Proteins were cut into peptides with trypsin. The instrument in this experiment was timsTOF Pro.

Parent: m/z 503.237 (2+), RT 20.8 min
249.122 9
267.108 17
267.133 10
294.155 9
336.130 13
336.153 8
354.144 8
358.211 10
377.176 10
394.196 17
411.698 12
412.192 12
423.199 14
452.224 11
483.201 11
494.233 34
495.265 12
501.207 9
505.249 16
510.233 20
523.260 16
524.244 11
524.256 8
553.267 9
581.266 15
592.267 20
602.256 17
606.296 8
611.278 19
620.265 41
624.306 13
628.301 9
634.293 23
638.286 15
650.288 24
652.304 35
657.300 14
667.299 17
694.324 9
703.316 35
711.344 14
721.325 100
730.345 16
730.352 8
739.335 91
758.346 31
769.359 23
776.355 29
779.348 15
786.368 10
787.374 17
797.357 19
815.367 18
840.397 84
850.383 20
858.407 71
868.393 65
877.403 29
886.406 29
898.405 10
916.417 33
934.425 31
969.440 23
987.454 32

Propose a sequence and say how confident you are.
AGTGVHESFT
Est. probability: 99%

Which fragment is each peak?
b8-H2O	721.325
b8	739.335
a9	858.407
b9-H2O	868.393
y5	620.265
b7	652.304
prec-H2O 2+	494.233
y9-H2O	916.417
y7-H2O	758.346
y9	934.425
y7	776.355
y8	877.403
b9	886.406
b7-H2O	634.293
y5-H2O	602.256
internal HE	267.108
b6	523.260
b6-H2O	505.249
a8	711.344
internal GVHE	423.199
a7	624.306
a6	495.265
y4	483.201
y2	267.133
internal GVH	294.155
y2-H2O	249.122
internal HESF	501.207
y3-H2O	336.153

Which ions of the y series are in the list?
y2, y4, y5, y7, y8 and y9.

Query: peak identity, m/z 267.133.
The signal at m/z 267.133 corresponds to y2, namely the last 2 residues (FT), charge 1+.